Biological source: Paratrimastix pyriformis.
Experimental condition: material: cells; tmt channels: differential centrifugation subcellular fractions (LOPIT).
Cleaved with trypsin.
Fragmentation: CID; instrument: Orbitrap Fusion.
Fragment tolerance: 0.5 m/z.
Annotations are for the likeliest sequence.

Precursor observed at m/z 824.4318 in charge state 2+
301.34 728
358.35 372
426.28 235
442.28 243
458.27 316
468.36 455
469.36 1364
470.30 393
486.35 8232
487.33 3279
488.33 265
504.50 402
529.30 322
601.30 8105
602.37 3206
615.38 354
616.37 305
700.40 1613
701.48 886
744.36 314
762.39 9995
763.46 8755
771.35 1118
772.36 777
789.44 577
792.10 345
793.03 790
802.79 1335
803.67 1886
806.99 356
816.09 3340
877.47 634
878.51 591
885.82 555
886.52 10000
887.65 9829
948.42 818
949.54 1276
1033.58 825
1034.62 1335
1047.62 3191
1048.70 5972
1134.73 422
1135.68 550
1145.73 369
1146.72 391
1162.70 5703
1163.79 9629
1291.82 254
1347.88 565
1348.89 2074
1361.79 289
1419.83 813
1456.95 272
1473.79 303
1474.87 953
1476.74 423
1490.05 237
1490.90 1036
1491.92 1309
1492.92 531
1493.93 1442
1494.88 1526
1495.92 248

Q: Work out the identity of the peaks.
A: 615.38 -> y5, 762.39 -> y6, 877.47 -> y7, 948.42 -> y8, 1047.62 -> y9, 1162.70 -> y10, 301.34 -> b1, 358.35 -> b2, 601.30 -> b4, 700.40 -> b5, 771.35 -> b6, 886.52 -> b7, 1033.58 -> b8, 1473.79 -> b12, 744.36 -> y6-H2O, 458.27 -> a3, 469.36 -> b3-NH3 or y4-NH3, 486.35 -> y4 or b3, 602.37 -> b4 M+1, 701.48 -> b5 M+1

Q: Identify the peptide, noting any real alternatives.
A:
1. (tmt)-AGQDVADFEPTLR	99%

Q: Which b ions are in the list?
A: b1, b2, b4, b5, b6, b7, b8 and b12.